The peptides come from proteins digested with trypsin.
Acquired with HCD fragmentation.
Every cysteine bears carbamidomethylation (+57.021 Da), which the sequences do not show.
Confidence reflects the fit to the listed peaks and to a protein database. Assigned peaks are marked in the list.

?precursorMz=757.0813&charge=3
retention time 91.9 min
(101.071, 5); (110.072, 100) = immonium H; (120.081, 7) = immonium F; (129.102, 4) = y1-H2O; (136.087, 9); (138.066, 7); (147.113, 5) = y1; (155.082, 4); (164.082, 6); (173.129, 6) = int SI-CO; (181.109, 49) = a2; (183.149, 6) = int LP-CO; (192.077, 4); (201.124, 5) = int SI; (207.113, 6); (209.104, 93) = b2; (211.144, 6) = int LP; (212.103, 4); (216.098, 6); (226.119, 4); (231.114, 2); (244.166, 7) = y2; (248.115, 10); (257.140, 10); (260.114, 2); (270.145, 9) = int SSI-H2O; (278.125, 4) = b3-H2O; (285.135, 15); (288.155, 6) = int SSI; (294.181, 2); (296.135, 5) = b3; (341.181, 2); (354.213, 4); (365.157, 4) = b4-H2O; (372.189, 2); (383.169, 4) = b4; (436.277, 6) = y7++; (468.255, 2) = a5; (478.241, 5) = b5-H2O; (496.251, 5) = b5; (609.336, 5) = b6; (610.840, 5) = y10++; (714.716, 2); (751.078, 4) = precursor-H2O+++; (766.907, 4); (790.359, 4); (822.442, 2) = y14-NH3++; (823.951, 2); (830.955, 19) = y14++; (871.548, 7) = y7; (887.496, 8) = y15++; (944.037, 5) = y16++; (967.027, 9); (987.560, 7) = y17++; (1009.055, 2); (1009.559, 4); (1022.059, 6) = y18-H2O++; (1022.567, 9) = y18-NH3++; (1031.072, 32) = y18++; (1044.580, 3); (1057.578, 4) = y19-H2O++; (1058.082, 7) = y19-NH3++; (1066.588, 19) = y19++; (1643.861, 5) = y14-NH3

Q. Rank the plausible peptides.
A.
  HASSILPITEFSDITRRTPK, 0.99

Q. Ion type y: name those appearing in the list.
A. y1, y2, y7, y10, y14, y15, y16, y17, y18 and y19.